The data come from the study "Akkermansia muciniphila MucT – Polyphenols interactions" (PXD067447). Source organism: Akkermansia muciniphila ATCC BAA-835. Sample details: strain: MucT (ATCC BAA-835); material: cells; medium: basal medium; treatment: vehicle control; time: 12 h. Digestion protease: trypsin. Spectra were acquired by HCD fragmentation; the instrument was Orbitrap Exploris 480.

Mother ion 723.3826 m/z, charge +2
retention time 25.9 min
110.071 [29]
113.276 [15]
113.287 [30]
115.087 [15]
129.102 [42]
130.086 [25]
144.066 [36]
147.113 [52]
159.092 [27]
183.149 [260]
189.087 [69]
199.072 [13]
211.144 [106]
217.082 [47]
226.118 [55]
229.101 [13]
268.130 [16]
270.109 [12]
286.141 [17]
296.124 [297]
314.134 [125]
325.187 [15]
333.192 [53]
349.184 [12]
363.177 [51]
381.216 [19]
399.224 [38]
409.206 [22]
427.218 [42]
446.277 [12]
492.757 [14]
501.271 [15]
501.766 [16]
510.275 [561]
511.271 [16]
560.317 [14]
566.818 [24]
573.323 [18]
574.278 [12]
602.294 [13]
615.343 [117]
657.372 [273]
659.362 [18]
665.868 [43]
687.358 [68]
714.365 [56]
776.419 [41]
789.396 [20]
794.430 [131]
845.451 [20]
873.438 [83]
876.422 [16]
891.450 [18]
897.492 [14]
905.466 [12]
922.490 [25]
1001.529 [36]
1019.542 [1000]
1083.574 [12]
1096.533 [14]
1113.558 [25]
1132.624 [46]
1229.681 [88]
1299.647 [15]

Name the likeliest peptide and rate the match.
1. DTPIPQHPNLWK (0.99)

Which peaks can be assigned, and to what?
110.071 → imm(H)
129.102 → y1-H2O
130.086 → y1-NH3
147.113 → y1
159.092 → imm(W)
183.149 → int(PI-CO)
189.087 → a2
199.072 → b2-H2O
211.144 → int(PI)
217.082 → b2
226.118 → int(PQ)
286.141 → a3
296.124 → b3-H2O
314.134 → b3
325.187 → int(PNL)
333.192 → y2
363.177 → int(PQH)
399.224 → a4
409.206 → b4-H2O
427.218 → b4
446.277 → y3
501.766 → y8-NH3++
510.275 → y8++
560.317 → y4
566.818 → y9++
615.343 → y10++
657.372 → y5
665.868 → y11++
687.358 → int(PQHPNL)
789.396 → b7
794.430 → y6
905.466 → y7-NH3
922.490 → y7
1019.542 → y8
1096.533 → b10-NH3
1132.624 → y9
1229.681 → y10
1299.647 → b11

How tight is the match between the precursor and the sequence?
A theoretical m/z of 723.3804 puts the error at +3.0 ppm.

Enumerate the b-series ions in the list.
b2, b3, b4, b7 and b11.

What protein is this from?
Transketolase central region (Amuc_0886, B2UQI4), residues 294 to 305.